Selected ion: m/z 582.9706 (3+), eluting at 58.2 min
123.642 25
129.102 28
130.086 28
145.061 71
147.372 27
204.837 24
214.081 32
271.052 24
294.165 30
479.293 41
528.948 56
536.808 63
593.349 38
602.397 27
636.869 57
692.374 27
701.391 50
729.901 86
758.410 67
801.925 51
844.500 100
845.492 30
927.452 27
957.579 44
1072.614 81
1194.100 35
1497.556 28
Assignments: 602.397 -> y5, 844.500 -> y7 +NQ, 957.579 -> y8 +I, 479.293 -> y8++, 1072.614 -> y9 +D, 536.808 -> y9++, 593.349 -> y10++ +I, 636.869 -> y11++ +S, 701.391 -> y12++ +E, 729.901 -> y13++ +G, 758.410 -> y14++ +G, 801.925 -> y15++ +S, 145.061 -> b2 +GS, 129.102 -> y1-H2O, 130.086 -> y1-NH3, 692.374 -> y12-H2O++, 214.081 -> b3-H2O
Candidates, best first:
1. GSSGGESIDINQIRSVK | 99%
Theoretical neutral mass: 1745.8908 Da; Mass error: -0.5 ppm; Bonds covered: 10 of 16; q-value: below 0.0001; Source protein: Protein melted isoform X1 (LOC113504521, A0A7E5WPL5); Protein positions: 879-895; Taxon: Trichoplusia ni; Neutral mass: 1745.890 Da

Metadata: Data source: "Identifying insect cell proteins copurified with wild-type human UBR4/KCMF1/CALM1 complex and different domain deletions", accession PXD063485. The analysed material came from Trichoplusia ni. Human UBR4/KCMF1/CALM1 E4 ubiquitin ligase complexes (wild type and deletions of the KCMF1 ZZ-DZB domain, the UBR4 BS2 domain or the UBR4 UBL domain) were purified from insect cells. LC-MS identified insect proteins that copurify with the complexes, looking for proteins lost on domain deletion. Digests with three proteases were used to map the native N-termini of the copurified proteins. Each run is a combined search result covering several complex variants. The sample: strain: High Five cells; material: purified recombinant human UBR4/KCMF1/CALM1 complex with copurified insect proteins; extract: HisTrap affinity and size-exclusion purification. Digestion protease: trypsin. Mass spectrometer Orbitrap Exploris 480, fragmentation HCD.